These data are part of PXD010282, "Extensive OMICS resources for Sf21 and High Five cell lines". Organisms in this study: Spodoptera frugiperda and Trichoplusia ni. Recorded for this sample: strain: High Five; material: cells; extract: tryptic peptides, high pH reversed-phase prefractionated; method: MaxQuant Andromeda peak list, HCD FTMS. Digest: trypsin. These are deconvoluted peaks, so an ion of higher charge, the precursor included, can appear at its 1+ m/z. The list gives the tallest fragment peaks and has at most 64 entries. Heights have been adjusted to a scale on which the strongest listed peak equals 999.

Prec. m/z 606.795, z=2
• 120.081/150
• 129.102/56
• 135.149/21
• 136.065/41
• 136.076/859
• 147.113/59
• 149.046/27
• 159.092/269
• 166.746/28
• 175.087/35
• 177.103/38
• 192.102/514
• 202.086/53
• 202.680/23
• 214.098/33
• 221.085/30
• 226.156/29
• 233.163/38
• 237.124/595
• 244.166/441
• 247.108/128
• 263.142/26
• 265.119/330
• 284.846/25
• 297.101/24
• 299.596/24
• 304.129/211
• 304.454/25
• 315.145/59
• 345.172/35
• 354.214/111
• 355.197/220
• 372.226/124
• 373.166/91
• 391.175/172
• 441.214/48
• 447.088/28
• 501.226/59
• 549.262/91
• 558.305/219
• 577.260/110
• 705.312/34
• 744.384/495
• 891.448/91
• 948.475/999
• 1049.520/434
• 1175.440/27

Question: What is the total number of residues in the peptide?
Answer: It has 9 residues.

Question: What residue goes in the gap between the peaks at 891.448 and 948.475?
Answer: The distance between the peaks is 57.027, which fits the residue mass of glycine (G), 57.021.

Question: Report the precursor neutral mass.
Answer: (m/z − 1.00728) × 2 = 1211.575 Da.

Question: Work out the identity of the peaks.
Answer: 147.11 = y1 +K, 244.17 = y2 +P, 372.23 = y3 +Q, 558.31 = y4 +W, 744.38 = y5 +W, 891.45 = y6 +F, 948.48 = y7 +G, 1049.52 = y8 +T, 265.12 = b2 +YT, 129.10 = y1-H2O, 226.16 = y2-H2O, 354.21 = y3-H2O, 355.20 = y3-NH3, 247.11 = b2-H2O, 304.13 = b3-H2O, 237.12 = a2, 315.15 = WQ internal, 345.17 = WW-CO internal, 373.17 = WW internal, 391.18 = GFW internal, 501.23 = WWQ internal, 577.26 = GFWW internal, 120.08 = imm F, 136.08 = imm Y, 159.09 = imm W

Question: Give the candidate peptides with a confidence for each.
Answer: YTGFWWQPK (prob. 99%)

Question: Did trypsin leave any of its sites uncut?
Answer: None present.

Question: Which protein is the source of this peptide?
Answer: Dipeptidyl peptidase 9 isoform X1 (LOC113505436, A0A7E5WSV8, Trichoplusia ni), residues 246 to 254.